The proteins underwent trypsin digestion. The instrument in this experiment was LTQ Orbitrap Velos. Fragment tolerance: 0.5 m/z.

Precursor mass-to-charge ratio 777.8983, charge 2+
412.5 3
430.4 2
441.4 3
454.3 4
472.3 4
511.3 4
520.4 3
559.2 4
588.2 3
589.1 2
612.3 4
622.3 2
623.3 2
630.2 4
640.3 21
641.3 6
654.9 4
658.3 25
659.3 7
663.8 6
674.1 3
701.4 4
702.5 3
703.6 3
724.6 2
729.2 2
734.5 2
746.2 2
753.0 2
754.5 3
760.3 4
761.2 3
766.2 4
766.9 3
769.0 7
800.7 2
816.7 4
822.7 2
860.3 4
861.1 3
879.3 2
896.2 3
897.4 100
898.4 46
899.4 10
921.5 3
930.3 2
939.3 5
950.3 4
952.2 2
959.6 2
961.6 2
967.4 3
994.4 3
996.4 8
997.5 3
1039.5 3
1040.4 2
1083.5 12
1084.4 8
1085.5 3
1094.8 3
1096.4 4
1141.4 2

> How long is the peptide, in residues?
A total of 14 residues.

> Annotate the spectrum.
472.3 = b5+; 559.2 = b6+; 588.2 = y4+; 640.3 = b7-H2O+; 641.3 = b7-H2O+ 13C; 658.3 = b7+; 659.3 = b7+ 13C; 701.4 = y5+; 897.4 = y7+; 898.4 = y7+ 13C; 967.4 = b10+; 1083.5 = y9+; 1084.4 = y9+ 13C

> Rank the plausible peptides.
  DIGGESVPVLM[+15.9949]FFK: 0.99

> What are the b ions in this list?
b5, b6, b7 and b10.

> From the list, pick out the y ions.
y4, y5, y7 and y9.

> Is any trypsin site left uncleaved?
None were missed.

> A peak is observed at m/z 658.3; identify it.
At m/z 658.3: b7+, corresponding to the first 7 residues (DIGGESV), charge 1+.